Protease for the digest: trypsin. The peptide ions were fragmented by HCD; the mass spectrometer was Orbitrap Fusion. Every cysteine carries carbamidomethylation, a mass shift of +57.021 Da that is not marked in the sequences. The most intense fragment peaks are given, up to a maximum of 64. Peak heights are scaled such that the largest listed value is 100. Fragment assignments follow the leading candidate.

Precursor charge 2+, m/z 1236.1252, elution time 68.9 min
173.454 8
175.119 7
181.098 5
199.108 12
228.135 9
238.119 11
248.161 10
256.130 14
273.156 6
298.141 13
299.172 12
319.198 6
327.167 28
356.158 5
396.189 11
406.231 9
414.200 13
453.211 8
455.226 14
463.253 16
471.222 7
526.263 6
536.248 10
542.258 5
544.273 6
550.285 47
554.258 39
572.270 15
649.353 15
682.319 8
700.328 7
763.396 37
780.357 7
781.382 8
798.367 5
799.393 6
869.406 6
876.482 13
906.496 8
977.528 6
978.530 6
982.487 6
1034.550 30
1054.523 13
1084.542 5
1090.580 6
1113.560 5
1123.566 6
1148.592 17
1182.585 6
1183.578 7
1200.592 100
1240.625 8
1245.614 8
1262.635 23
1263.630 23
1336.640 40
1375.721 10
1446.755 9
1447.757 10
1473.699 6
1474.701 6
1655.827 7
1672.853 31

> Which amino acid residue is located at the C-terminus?
Residue: lysine (K).

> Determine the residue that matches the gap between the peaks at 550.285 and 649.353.
The spacing of 99.068 matches valine (V), whose residue mass is 99.068.

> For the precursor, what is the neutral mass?
A neutral mass of 2470.236 Da follows from (m/z − 1.00728) × 2.

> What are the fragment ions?
248.161 (y2), 319.198 (y3), 406.231 (y4), 463.253 (y5), 550.285 (y6), 649.353 (y7), 763.396 (y8), 876.482 (y9), 977.528 (y10), 1034.550 (y11), 1148.592 (y12), 1262.635 (y13), 1375.721 (y14), 1446.755 (y15), 1672.853 (y17), 228.135 (b3), 799.393 (b10), 1245.614 (y13-NH3), 1655.827 (y17-NH3), 1113.560 (y24-H2O^2), 781.382 (b10-H2O), 238.119 (int. PTG-H2O), 256.130 (int. PTG), 298.141 (int. PEA), 299.172 (int. AIN), 327.167 (int. PTGA), 414.200 (int. PTGAS), 471.222 (int. PTGASG), 978.530 (y10 isotope), 1263.630 (y13 isotope), 1447.757 (y15 isotope)

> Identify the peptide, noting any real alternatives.
GAVPTGASGTPEAINNGTINVSGSATK
Chance of being right: 0.99
Could also be: none in contention

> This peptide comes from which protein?
Autotransporter beta-domain protein (HMPREF0397_1283, D5RDJ8), residues 688 to 714.

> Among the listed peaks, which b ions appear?
b3 and b10.

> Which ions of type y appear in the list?
y2, y3, y4, y5, y6, y7, y8, y9, y10, y11, y12, y13, y14, y15 and y17.